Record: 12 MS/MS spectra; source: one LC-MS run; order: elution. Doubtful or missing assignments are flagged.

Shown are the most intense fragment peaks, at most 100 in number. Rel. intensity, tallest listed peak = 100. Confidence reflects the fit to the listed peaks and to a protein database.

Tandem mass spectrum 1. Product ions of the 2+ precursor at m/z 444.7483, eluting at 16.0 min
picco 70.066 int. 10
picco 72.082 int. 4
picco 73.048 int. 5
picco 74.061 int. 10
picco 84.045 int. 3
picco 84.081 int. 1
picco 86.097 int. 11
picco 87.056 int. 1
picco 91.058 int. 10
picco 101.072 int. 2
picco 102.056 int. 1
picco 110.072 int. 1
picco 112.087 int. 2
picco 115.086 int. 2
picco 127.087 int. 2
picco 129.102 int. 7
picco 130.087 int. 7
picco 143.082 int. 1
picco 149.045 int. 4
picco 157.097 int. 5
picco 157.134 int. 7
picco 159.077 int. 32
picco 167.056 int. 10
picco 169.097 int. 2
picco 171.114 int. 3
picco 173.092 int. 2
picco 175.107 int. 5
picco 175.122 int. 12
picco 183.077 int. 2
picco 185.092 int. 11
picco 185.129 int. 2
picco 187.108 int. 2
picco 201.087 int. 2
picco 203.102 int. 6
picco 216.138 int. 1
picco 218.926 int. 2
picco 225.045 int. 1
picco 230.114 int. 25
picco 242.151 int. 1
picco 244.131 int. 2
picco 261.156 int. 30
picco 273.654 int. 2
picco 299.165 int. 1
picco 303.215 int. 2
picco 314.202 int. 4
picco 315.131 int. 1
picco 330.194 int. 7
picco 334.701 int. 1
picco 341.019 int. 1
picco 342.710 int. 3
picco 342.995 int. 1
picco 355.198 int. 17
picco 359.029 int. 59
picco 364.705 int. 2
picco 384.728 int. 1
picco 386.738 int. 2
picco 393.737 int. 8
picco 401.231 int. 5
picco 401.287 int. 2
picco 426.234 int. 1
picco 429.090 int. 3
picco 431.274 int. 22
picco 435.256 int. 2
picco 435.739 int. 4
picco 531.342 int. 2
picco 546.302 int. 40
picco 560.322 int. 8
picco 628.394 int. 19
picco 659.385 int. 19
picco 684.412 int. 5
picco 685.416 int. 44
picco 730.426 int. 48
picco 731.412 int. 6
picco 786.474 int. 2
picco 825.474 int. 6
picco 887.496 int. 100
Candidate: SAALDGAKR
Certainty: 95%
Mods: none
Explained peaks:
y7: 730.426
y5: 546.302
b2: 159.077
b3: 230.114
y4: 431.274
y6: 659.385
y1: 175.122
L/I immonium: 86.097
y6++: 330.194
y8++: 401.231
parent-H2O++: 435.739
y2: 303.215
R-NH3 immonium: 112.087
y5++: 273.654
K-NH3 immonium: 84.081
y4++: 216.138

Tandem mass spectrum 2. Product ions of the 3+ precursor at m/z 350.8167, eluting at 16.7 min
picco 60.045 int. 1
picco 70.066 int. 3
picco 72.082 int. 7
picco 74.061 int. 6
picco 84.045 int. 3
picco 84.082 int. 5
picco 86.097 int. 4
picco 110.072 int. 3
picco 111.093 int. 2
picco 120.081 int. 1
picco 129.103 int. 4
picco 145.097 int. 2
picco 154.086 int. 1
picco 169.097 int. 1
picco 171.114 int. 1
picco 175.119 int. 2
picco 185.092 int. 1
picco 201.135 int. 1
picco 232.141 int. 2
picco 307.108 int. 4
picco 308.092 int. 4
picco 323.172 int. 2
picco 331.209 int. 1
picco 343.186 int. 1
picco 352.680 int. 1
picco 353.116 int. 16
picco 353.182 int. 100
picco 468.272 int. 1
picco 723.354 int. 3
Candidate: none found

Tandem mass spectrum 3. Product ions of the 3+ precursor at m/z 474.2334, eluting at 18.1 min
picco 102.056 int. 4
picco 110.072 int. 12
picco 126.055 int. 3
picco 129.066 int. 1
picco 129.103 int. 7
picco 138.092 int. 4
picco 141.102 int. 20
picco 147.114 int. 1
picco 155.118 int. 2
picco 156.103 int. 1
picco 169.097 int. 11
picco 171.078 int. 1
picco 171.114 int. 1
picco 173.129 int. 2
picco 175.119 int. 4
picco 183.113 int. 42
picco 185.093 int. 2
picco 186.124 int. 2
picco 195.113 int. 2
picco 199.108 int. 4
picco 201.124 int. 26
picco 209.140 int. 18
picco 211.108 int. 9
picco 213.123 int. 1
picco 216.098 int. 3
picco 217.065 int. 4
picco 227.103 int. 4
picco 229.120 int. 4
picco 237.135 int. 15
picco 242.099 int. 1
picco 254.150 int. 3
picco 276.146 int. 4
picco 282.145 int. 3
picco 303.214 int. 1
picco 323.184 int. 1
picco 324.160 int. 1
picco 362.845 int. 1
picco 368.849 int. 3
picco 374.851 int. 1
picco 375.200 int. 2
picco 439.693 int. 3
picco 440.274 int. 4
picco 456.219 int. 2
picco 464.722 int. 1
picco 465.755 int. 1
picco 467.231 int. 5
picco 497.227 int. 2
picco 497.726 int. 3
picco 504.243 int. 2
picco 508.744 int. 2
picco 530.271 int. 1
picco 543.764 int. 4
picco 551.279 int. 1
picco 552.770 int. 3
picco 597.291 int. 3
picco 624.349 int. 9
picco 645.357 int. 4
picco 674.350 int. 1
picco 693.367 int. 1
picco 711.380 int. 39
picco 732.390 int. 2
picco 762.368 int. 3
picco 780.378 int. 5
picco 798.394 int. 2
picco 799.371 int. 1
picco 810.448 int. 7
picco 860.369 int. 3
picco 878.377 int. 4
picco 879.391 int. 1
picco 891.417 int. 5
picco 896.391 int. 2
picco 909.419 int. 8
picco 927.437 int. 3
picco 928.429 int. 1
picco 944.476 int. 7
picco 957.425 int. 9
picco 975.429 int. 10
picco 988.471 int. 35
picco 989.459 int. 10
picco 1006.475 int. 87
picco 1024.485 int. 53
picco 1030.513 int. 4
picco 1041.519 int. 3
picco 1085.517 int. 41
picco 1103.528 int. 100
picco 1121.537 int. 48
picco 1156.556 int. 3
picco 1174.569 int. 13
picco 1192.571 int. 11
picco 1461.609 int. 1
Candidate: no confident match

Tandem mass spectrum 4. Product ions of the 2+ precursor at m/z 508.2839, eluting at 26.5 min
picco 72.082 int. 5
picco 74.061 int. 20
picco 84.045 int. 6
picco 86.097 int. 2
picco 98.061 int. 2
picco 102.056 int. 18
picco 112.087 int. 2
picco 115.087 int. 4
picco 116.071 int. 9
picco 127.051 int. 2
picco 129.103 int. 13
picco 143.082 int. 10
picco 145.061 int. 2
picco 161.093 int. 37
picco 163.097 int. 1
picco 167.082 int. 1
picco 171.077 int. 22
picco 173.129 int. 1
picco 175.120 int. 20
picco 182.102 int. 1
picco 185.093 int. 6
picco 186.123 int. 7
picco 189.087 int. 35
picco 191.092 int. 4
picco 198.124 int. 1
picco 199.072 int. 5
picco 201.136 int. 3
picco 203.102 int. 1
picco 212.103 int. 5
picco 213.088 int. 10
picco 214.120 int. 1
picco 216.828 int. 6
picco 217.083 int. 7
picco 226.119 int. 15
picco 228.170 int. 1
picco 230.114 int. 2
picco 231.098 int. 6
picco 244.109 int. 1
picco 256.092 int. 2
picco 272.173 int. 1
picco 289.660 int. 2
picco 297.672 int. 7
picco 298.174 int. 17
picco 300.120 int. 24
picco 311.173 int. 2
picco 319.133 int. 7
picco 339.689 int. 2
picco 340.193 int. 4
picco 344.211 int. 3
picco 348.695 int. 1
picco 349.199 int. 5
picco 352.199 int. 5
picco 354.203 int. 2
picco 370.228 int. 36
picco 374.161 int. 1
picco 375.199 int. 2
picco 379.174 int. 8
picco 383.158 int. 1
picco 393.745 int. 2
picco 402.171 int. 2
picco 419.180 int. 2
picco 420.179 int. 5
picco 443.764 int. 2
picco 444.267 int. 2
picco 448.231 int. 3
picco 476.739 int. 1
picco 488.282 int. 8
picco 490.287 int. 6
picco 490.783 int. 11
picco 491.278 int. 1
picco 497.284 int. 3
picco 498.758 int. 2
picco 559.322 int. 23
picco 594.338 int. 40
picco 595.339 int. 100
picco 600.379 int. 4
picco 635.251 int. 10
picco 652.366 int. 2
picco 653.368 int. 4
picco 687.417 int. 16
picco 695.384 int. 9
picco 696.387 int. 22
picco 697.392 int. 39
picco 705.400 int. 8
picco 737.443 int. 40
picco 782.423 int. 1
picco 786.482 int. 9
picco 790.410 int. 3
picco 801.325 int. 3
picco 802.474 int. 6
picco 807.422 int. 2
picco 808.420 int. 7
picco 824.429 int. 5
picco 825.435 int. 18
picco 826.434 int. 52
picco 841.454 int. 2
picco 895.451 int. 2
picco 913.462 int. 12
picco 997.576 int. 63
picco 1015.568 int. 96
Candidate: unknown
Several fragments fit a peptide of similar m/z: TSETPQPPR [z=2] - y1 175.120, b2 189.087, y2 272.173, b4 419.180, y4 497.284, y5 594.338, y6 695.384, y7 824.429

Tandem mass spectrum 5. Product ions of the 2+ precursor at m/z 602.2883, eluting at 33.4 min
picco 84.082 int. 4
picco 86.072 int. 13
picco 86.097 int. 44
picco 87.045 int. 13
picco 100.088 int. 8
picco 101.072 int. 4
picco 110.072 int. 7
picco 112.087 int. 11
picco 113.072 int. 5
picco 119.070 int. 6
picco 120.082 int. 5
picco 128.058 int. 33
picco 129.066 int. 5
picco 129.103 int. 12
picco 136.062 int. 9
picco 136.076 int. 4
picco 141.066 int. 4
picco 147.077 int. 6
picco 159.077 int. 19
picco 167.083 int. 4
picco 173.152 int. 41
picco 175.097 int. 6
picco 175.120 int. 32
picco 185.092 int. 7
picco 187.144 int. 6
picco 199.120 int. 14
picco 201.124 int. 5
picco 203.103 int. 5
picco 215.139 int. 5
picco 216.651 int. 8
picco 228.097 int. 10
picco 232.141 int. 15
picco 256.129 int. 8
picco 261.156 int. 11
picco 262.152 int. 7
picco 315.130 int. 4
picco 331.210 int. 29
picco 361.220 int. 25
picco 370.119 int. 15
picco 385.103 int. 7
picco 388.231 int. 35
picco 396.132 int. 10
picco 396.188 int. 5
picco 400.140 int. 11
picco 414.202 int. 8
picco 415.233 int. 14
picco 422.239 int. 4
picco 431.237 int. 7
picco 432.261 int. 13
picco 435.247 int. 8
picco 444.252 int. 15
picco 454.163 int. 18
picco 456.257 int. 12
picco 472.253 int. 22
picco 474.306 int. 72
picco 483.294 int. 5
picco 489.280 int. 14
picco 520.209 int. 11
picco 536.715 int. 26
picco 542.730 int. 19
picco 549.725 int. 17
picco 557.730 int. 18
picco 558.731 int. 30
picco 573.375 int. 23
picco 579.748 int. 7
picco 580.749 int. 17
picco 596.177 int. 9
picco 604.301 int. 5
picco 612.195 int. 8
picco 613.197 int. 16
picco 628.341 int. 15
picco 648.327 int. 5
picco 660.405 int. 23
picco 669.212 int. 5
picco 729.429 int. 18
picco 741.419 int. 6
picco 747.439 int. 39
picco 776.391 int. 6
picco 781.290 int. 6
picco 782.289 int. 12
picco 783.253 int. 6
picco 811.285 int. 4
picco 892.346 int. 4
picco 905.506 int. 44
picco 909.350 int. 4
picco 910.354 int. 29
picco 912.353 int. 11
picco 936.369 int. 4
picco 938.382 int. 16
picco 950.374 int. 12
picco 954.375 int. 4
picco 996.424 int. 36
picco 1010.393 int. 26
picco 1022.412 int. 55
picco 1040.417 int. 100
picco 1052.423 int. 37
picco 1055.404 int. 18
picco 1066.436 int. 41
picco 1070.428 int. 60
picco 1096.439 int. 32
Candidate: no peptide assigned

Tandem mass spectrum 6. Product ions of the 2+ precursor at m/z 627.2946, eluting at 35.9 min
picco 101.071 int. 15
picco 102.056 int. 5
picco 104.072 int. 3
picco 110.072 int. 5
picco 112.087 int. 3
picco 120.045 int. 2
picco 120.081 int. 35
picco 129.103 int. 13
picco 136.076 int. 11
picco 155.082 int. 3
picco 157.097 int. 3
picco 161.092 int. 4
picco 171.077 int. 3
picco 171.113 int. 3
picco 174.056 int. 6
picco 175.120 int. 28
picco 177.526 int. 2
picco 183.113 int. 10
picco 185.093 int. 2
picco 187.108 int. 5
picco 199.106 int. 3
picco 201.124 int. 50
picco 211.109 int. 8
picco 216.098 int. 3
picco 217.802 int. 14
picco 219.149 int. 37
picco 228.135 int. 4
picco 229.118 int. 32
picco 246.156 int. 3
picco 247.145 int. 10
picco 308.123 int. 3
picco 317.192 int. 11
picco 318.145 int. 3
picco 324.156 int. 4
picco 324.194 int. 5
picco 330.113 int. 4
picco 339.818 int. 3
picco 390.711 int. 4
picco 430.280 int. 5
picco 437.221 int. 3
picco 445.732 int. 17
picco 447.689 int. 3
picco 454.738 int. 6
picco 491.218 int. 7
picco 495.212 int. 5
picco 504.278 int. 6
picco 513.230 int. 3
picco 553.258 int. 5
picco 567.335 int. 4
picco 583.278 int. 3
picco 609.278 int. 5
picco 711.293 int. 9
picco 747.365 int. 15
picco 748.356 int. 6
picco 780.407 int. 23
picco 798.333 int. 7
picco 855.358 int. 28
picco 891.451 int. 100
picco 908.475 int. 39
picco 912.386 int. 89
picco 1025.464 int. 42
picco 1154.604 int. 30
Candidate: EVLGGSGYNSDR
Certainty: 90%
Mods: none
Explained peaks:
y9: 912.386
a2: 201.124
y10: 1025.464
b2: 229.118
y1: 175.120
y8: 855.358
Y immonium: 136.076
y6: 711.293
b2-H2O: 211.109
y7: 798.333
y4: 491.218
a1: 102.056
b3-H2O: 324.194
internal-LGG: 228.135
R-NH3 immonium: 112.087
y9-H2O++: 447.689
internal-SGY: 308.123
y10++: 513.230

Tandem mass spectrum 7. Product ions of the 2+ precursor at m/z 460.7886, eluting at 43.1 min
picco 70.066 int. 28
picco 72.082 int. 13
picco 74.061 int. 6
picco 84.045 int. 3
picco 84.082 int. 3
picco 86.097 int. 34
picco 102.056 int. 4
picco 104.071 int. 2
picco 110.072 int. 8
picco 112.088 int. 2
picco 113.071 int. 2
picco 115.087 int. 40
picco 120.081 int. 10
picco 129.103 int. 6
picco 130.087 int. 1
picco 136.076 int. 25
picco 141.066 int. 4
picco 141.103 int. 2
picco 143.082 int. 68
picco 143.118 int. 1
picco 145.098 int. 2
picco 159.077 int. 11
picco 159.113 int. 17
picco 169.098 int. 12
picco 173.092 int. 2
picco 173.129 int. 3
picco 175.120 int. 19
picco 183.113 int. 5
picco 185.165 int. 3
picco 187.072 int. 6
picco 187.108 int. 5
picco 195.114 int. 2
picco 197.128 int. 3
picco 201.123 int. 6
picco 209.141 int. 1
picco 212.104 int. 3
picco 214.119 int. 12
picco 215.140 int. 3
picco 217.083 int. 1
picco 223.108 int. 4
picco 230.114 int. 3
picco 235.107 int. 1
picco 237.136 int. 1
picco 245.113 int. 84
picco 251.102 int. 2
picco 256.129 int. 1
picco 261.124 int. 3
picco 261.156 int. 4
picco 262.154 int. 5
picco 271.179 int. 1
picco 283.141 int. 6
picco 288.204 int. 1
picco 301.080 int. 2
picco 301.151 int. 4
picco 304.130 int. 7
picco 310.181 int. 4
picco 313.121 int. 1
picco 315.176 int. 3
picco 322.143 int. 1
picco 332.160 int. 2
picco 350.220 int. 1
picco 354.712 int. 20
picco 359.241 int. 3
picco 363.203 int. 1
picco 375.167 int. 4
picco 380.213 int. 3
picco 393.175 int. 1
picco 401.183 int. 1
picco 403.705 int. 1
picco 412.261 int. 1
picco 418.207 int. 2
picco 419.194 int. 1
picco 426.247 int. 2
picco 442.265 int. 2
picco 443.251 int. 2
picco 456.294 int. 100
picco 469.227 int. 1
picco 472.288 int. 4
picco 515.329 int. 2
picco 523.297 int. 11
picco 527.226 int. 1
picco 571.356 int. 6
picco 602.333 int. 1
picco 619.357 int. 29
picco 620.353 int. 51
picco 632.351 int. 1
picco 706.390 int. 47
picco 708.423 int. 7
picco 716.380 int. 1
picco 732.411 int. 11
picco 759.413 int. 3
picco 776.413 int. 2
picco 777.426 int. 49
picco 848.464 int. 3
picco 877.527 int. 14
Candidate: none found

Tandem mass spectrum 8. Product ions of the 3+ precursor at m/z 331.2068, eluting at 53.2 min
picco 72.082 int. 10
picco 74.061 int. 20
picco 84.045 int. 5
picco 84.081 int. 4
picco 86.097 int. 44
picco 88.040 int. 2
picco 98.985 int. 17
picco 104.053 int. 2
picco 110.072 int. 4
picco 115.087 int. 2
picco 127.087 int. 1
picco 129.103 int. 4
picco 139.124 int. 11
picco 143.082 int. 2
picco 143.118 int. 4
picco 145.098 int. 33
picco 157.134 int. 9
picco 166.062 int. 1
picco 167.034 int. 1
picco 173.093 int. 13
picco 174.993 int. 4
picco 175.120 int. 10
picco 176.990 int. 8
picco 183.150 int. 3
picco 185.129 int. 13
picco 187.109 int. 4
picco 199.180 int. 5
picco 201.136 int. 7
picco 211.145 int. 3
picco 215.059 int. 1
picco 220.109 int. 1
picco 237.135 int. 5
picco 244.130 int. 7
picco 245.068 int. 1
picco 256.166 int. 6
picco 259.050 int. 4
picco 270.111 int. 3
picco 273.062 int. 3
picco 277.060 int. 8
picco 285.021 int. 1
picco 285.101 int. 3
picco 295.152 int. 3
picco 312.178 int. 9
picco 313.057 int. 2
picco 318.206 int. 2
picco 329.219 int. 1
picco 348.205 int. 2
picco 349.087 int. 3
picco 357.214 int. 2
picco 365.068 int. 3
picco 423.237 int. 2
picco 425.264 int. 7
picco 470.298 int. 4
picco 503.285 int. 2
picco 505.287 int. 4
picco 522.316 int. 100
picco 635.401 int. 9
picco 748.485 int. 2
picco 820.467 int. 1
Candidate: AATLLHLRP
Certainty: 45%
Explained peaks:
y4: 522.316
L/I immonium: 86.097
internal-AT-CO: 145.098
T immonium: 74.061
internal-AT: 173.093
y5: 635.401
b3: 244.130
b5: 470.298
y4-NH3: 505.287
H immonium: 110.072
b4: 357.214
b2: 143.082
y6: 748.485
a2: 115.087
y5++: 318.206
a4: 329.219

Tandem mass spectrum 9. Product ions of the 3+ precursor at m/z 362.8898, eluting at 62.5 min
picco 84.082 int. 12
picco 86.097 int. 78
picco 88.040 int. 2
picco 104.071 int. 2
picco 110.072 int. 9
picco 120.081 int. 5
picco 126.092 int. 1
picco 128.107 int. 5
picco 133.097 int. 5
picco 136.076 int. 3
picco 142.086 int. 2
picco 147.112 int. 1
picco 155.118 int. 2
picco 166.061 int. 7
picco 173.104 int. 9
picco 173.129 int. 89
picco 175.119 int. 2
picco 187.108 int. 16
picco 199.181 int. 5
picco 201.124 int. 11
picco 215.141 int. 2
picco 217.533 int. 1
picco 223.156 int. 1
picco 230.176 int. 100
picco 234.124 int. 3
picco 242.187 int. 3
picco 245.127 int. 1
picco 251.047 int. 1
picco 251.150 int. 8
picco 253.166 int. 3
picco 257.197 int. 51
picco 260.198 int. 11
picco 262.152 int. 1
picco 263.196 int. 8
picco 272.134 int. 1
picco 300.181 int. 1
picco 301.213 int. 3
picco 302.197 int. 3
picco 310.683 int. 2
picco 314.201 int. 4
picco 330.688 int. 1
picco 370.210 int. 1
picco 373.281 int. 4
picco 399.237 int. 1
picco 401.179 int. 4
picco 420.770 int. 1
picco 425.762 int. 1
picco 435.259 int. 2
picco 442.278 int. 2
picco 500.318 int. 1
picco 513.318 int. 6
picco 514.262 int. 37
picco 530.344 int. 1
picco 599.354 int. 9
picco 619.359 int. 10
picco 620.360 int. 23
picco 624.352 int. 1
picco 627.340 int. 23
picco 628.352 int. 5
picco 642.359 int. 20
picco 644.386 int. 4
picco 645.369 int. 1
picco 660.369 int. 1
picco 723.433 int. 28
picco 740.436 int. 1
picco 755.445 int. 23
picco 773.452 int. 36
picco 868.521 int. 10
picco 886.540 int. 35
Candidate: none found

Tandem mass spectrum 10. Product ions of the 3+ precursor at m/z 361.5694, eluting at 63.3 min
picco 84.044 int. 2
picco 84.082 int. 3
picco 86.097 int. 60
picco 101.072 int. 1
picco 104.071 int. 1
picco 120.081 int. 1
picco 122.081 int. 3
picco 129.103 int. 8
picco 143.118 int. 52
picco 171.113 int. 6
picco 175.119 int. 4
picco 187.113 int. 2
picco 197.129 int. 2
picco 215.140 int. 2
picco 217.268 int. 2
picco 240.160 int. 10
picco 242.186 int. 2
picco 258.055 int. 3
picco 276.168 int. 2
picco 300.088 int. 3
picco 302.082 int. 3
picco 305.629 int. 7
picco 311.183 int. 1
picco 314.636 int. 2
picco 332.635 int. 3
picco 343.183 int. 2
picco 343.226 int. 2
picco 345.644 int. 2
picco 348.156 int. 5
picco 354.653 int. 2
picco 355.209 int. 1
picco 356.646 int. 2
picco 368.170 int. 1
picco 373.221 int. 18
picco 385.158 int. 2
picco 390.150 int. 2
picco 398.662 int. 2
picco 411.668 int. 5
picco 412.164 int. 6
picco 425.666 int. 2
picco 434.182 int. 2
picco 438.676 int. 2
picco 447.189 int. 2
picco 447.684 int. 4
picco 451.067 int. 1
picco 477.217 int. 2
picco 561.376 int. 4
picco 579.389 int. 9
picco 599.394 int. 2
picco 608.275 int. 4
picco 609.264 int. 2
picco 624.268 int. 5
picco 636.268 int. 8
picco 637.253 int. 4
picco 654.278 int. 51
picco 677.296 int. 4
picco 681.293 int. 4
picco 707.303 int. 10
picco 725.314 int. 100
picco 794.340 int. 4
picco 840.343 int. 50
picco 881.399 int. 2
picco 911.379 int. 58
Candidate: TIVGLILPTR
Certainty: 50%
Explained peaks:
L/I immonium: 86.097
y3: 373.221
b6-H2O: 579.389
y1: 175.119
y3++: 187.113
y2: 276.168
y5: 599.394
b2-H2O: 197.129
b2: 215.140
y3-H2O: 355.209

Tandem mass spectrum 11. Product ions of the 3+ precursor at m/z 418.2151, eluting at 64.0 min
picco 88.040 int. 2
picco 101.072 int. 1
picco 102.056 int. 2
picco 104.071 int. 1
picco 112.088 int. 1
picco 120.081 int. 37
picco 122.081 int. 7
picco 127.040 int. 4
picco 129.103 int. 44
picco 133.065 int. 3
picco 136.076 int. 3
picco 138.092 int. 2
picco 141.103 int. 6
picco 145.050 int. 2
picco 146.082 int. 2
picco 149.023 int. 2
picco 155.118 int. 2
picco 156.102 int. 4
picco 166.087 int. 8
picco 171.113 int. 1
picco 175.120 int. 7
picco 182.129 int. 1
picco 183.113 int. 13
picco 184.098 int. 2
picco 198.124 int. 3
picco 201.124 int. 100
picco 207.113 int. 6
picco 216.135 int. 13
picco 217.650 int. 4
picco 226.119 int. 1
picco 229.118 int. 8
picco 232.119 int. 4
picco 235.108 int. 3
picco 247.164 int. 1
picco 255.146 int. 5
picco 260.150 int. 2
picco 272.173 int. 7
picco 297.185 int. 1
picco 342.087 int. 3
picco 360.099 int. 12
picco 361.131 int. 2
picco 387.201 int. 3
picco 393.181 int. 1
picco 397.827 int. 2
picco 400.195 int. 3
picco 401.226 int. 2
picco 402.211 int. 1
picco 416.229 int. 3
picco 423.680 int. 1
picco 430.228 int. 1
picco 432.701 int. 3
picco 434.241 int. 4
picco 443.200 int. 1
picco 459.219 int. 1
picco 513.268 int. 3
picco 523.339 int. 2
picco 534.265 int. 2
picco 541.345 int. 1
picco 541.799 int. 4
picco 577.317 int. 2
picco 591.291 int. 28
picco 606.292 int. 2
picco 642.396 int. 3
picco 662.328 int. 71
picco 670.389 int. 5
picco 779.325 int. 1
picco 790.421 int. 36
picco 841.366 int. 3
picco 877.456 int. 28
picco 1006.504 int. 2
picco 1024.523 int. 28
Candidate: DLFSKAGDFPR
Certainty: 98%
Mods: none
Explained peaks:
a2: 201.124
y6: 662.328
F immonium: 120.081
y7: 790.421
y8: 877.456
y9: 1024.523
y5: 591.291
internal-SK: 216.135
b2: 229.118
y1: 175.120
y2: 272.173
internal-FS-CO: 207.113
y2-NH3: 255.146
internal-FSKA: 434.241
y7-NH3++: 387.201
internal-SK-H2O: 198.124
internal-FS: 235.108
y4: 534.265
y9-H2O: 1006.504
a1: 88.040
y8-H2O++: 430.228
R-NH3 immonium: 112.088
y3-NH3: 402.211

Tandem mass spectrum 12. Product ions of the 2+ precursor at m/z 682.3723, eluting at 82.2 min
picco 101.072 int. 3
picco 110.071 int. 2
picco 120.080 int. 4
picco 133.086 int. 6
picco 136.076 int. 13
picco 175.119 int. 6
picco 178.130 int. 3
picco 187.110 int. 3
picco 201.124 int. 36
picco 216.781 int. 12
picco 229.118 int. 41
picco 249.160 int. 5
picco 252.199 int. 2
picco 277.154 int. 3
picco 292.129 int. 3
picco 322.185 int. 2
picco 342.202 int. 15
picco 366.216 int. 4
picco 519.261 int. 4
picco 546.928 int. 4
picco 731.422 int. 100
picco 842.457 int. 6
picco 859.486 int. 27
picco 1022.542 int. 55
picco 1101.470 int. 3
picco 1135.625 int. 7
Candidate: DIIYQPQAIFR
Certainty: 95%
Mods: none
Explained peaks:
y6: 731.422
y8: 1022.542
b2: 229.118
a2: 201.124
y7: 859.486
b3: 342.202
Y immonium: 136.076
y9: 1135.625
y7-NH3: 842.457
y1: 175.119
internal-IY-CO: 249.160
F immonium: 120.080
y6++: 366.216
internal-IY: 277.154
Q immonium: 101.072
internal-YQ: 292.129
y2: 322.185

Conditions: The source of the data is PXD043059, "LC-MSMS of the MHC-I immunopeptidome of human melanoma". In terms of species, the sample is from Homo sapiens. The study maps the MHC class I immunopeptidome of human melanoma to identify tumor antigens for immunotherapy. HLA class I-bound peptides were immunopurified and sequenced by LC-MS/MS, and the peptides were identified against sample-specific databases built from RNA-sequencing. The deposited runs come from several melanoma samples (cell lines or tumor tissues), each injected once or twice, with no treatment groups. No enzymatic digestion preceded the measurement of these peptides. Instrument: orbitrap.